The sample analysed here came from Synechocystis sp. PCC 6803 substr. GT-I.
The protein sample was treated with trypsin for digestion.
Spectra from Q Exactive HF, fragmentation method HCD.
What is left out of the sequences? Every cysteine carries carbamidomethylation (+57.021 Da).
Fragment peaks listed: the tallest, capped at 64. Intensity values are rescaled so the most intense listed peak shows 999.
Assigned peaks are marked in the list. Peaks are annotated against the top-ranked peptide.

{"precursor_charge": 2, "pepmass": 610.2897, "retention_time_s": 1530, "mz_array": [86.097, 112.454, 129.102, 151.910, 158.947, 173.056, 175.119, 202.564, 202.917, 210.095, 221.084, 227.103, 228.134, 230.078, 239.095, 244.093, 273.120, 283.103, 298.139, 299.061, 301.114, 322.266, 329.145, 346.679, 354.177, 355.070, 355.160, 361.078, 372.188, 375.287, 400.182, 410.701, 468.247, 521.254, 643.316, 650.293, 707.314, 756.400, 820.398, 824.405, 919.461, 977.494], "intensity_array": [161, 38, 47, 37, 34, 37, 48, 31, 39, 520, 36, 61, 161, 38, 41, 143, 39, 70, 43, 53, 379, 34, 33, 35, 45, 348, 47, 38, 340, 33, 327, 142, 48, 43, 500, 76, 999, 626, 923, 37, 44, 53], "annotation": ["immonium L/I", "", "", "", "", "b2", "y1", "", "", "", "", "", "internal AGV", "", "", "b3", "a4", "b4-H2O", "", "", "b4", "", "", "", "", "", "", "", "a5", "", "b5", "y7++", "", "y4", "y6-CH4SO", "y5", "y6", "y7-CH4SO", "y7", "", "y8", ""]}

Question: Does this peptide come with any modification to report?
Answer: Yes, report oxidation on M9.

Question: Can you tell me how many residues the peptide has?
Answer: Peptide length = 12 residues.

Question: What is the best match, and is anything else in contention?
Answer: GDAGVIGEM[+15.9949]AQR (confidence 0.99)